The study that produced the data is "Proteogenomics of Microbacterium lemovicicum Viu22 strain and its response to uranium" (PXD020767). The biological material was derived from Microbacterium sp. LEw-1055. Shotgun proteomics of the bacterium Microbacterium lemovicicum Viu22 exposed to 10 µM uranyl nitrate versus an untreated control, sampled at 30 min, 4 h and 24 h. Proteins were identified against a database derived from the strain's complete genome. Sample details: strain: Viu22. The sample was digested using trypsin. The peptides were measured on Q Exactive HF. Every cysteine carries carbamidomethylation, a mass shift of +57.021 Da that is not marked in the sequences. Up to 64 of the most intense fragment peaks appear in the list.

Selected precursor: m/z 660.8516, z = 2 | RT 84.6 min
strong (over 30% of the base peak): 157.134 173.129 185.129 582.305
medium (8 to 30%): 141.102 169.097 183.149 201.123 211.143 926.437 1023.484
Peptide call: ALLPASADPYFR
Estimated confidence: 0.90
Modified residues: none
Intensity explained: 78%
Backbone bonds with an ion: 4 of 11
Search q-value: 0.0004
Order not shown by the fragments: A1-L2, A5-D8, P9-R12
Assigned peaks:
582.31	y(4)+
926.44	y(8)+
1023.48	y(9)+ +P
185.13	b(2)+ +AL
157.13	a(2)+
141.10	internal-PA-CO
169.10	internal-PA
183.15	internal-LP-CO
211.14	internal-LP